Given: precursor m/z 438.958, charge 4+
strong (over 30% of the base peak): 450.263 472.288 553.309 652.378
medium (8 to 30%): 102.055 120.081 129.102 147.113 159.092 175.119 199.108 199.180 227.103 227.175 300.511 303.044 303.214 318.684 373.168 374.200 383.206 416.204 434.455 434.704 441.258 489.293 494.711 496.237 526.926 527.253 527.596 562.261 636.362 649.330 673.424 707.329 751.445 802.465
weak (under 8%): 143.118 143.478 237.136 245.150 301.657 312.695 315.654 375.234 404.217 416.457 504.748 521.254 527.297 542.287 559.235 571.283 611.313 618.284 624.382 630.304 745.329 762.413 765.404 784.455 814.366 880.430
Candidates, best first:
  [Carbamyl]-MGRIEDQDEFWKR (confidence 0.60)
Assigned peaks:
102.055 → Imm-E
120.081 → Imm-F
159.092 → Imm-W
175.119 → y1
245.150 → y3^2
303.214 → y2
315.654 → b5^2
318.684 → y4^2
373.168 → b6^2
374.200 → y5-H2O^2
383.206 → y5^2
434.455 → prec-H2O^4
434.704 → prec-NH3^4
489.293 → y3
494.711 → b8^2
496.237 → y7-NH3^2
504.748 → y7^2
526.926 → y12^3
559.235 → b9^2
562.261 → y8^2
630.304 → b5
636.362 → y4
745.329 → b6
765.404 → y5
880.430 → y6

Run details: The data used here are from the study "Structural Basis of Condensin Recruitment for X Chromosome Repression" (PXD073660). Biological source: Caenorhabditis elegans. Sample conditions: treatment: BS3 cross-linking; dose: 0.5 mM BS3; extract: in-gel trypsin digest of cross-linked bands. The peptides come from proteins digested with trypsin. Note that the instrument was Orbitrap Ascend.